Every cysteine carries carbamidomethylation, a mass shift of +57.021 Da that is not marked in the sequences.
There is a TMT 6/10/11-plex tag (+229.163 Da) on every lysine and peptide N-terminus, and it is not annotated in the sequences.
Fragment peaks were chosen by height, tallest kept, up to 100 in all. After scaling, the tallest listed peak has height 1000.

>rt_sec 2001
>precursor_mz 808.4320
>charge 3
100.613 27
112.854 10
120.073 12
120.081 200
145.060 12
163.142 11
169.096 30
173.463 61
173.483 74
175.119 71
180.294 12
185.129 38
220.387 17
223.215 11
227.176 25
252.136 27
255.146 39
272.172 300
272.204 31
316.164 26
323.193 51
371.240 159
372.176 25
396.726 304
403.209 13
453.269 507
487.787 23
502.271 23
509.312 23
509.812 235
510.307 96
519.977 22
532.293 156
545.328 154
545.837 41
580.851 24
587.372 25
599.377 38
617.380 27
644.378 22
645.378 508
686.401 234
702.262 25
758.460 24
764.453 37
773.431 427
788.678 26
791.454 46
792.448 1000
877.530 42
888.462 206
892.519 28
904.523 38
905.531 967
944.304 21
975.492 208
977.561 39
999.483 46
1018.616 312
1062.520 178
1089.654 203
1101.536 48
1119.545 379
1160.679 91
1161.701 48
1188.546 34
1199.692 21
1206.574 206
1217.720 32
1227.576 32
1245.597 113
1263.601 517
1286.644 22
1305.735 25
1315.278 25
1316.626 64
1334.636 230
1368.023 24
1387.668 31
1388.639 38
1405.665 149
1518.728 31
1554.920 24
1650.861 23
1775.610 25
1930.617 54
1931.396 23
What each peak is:
  792.448 b5
  905.531 b6
  1263.601 y13
  645.378 b4
  773.431 y7
  1119.545 y11
  1018.616 b7
  272.172 y2
  686.401 y6
  1334.636 y14
  975.492 y9
  888.462 y8
  1206.574 y12
  1089.654 b8
  120.081 immonium F
  1062.520 y10
  371.240 y3
  532.293 b3
  1405.665 y15
  1245.597 y13-H2O
  1160.679 b9
  175.119 y1
  1316.626 y14-H2O
  1101.536 y11-H2O
  877.530 a6
  255.146 y2-NH3
  185.129 internal LA
  1388.639 y15-NH3
  764.453 a5
  1217.720 b10
  1387.668 y15-H2O
  169.096 internal PA
  617.380 a4
  316.164 internal PAF
  227.176 internal LL
  1650.861 b15
  1199.692 b10-H2O
  145.060 internal GS
Rank 1: SSQLFLLAAGSGSSDSPAFVPR, probability 0.99
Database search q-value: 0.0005 | Measured neutral mass: 2422.274 Da | Order not shown by the fragments: S1-Q3, P17-F19

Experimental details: Species of origin: Chlamydomonas reinhardtii. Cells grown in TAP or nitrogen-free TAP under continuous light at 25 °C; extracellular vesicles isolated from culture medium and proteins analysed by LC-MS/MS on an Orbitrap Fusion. Experimental condition: material: extracellular vesicles from culture medium. The sample was digested using trypsin. The peptide ions were fragmented by HCD; the mass spectrometer was Orbitrap Fusion.